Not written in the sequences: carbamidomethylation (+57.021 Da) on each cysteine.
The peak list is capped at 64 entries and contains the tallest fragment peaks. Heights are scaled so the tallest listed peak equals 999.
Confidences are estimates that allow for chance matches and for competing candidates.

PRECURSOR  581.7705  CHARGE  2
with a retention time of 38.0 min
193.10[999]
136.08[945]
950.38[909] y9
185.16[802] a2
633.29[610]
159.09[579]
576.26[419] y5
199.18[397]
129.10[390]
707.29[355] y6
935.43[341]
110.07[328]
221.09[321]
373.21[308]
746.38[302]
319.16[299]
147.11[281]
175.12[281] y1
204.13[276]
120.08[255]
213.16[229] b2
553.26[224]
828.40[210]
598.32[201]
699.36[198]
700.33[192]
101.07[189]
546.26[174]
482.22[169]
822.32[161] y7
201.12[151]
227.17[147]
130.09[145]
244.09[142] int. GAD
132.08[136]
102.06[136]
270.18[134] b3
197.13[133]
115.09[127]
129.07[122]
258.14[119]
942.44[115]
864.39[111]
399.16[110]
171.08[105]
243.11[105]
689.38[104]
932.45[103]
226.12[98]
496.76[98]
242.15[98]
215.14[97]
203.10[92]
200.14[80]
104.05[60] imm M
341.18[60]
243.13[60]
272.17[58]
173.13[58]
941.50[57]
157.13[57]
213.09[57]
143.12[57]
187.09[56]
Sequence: LVGADMPCSGR
Probability correct: 99%
Error: -0.5 ppm; Intensity explained: 24%; Protein: Scavenger receptor cysteine-rich type 1 protein M160 (CD163L1, Q9NR16); Species: Homo sapiens; Measured neutral mass: 1161.526 Da; Order not fixed by the main ion series: L1-V2, P7-G10

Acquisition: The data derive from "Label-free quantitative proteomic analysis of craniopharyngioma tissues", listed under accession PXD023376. The biological material was derived from Homo sapiens. Proteins were subjected to digestion with trypsin. The peptide ions were fragmented by HCD; the mass spectrometer was Q Exactive Plus.